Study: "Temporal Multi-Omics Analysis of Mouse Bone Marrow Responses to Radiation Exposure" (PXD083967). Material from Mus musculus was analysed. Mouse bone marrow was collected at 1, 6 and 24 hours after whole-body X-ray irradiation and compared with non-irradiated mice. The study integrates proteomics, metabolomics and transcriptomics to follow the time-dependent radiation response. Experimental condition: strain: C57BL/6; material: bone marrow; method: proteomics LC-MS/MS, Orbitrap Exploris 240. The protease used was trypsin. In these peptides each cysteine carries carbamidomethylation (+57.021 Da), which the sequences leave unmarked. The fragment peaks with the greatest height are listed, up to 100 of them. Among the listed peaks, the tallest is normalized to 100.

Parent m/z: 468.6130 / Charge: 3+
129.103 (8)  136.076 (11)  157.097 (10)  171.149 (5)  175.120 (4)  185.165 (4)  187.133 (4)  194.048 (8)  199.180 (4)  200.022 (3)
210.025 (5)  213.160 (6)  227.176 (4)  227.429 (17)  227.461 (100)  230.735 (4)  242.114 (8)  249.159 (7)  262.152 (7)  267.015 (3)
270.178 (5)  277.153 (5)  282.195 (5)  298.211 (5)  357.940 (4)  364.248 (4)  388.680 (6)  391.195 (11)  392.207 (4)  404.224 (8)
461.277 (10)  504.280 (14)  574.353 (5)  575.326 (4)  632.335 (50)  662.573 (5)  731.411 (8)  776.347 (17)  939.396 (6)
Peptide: YLIALVVGALESR - 0.99
Calculated mass: 1402.8184 Da
Precursor mass error: -0.9 ppm
Protein: Leukotriene A-4 hydrolase (Lta4h, P24527)
Location: 201-213
Taxon: Mus musculus
Measured neutral mass: 1402.817 Da
Termini: one end was not made by the enzyme
Residues whose order the peaks leave open: Y1-L2, I3-A4
Marked peaks:
136.076: imm. Y
175.120: y1+
249.159: a2+
262.152: y2+
277.153: b2+
391.195: y3+
461.277: b4+
504.280: y4+
574.353: b5+
575.326: y5+
632.335: y6+
731.411: y7+